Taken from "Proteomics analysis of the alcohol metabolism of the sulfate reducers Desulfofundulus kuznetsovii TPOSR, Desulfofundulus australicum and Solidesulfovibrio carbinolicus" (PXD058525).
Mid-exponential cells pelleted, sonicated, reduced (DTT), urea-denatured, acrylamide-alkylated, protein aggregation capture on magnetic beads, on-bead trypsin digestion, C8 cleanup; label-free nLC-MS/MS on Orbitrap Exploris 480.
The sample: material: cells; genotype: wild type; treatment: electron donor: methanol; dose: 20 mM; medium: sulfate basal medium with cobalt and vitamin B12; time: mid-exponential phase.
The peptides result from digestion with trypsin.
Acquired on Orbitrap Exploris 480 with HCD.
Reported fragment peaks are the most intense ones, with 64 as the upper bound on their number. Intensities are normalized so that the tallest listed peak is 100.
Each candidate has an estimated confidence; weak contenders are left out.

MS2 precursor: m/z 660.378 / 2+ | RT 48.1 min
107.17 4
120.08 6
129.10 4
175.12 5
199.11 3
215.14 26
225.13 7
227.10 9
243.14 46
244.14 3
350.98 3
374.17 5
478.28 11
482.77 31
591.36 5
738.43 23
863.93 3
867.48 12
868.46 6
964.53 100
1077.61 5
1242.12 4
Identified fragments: 175.12 = y1 | 478.28 = y4 | 591.36 = y5 | 738.43 = y6 | 867.48 = y7 | 964.53 = y8 | 482.77 = y8++ | 1077.61 = y9 | 243.14 = b2 | 225.13 = b2-H2O | 215.14 = a2 | 199.11 = internal PE-CO | 227.10 = internal PE | 374.17 = internal PEF | 120.08 = immonium F
Suggested sequence: ELIPEFLGFVR (confident)
From protein: Chaperone protein HtpG (htpG, A0A4P6HHB8) | Position in protein: 303-313